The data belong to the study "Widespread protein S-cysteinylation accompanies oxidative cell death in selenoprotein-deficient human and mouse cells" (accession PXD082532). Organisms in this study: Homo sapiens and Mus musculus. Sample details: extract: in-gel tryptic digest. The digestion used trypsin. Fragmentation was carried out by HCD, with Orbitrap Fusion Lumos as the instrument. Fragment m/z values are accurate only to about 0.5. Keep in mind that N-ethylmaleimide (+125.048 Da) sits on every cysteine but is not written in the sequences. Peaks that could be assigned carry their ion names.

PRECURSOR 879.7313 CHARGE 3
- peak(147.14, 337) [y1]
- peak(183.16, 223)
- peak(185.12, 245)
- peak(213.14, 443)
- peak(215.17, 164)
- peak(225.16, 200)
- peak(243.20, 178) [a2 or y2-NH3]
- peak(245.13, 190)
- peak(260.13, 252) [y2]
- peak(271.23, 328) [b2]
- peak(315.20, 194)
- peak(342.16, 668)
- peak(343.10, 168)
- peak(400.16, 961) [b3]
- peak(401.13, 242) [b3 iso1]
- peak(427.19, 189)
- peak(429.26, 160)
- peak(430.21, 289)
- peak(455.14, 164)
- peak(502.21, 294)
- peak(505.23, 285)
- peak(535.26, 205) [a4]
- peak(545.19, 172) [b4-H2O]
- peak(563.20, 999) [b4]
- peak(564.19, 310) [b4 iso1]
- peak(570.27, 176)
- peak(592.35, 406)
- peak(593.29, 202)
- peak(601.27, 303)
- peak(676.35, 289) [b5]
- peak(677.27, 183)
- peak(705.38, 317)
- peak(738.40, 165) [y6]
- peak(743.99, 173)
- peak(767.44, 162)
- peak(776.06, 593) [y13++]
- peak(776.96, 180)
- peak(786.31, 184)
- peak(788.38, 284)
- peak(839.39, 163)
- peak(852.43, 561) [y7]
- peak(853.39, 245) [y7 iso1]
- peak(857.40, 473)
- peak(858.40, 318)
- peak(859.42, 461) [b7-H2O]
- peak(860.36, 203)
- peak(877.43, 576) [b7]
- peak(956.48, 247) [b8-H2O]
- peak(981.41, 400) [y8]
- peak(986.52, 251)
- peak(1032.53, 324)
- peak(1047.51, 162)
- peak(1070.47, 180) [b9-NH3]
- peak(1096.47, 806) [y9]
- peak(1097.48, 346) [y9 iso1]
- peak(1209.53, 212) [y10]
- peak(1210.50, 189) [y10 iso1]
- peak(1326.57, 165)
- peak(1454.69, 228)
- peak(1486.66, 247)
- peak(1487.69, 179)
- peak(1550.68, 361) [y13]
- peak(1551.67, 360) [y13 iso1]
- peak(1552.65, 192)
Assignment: (ac)-LDEYLNSPLPDEIDENSM(ox)EDIK
Reliability: strong
Chemical formula: C112H173N25O46S
Theoretical neutral mass: 2636.1687 Da
Error: +1.3 ppm
Precursor neutral mass: 2636.172 Da